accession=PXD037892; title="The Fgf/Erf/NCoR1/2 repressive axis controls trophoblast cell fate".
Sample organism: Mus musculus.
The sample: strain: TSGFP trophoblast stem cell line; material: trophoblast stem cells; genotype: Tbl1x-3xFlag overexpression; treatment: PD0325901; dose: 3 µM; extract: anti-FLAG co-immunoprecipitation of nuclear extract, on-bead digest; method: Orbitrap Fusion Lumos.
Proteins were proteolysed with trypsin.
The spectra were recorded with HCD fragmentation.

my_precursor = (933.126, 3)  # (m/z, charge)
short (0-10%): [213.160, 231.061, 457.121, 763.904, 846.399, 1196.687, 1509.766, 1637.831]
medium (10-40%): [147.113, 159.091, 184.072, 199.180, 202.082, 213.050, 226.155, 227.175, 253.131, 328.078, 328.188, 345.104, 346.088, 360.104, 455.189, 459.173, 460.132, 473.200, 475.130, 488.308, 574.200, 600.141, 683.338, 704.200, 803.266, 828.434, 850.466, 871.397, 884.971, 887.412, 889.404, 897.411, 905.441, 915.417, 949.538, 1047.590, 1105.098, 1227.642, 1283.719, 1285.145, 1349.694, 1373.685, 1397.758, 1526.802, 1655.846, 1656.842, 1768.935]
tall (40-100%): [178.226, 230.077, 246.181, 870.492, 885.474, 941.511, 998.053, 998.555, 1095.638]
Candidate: NDDDEDVIILEENSTPKPAVDLEVK
Confidence: high, 99%
Modified residues: none; Elemental formula: C119H193N29O48; Monoisotopic mass: 2796.3553 Da; Cleavages seen: 18 of 24; Source protein: MORC family CW-type zinc finger protein 3 (Morc3, F7BJB9); Order not shown by the fragments: N1-D2, P16-K17, P18-D21, L22-E23
Fragment ions: 147.113 y_1, 246.181 y_2, 488.308 y_4, 870.492 y_8, 1095.638 y_10, 1196.687 y_11, 1283.719 y_12, 1397.758 y_13, 1526.802 y_14, 763.904 y_14(2+), 1655.846 y_15, 828.434 y_15(2+), 1768.935 y_16, 884.971 y_16(2+), 941.511 y_17(2+), 998.053 y_18(2+), 1047.590 y_19(2+), 1105.098 y_20(2+), 230.077 b_2, 345.104 b_3, 460.132 b_4, 704.200 b_6, 803.266 b_7, 1509.766 y_14-NH3, 1637.831 y_15-H2O, 213.050 b_2-NH3, 328.078 b_3-NH3, 202.082 a_2, 199.180 internal II-CO, 213.160 internal VI, 226.155 internal PK, 227.175 internal II, 231.061 internal DD, 328.188 internal DVI, 346.088 internal DDD, 360.104 internal DDE, 459.173 internal DEDV, 475.130 internal DDDE, 885.474 y_16(2+) iso1, 998.555 y_18(2+) iso1, 1656.842 y_15 iso1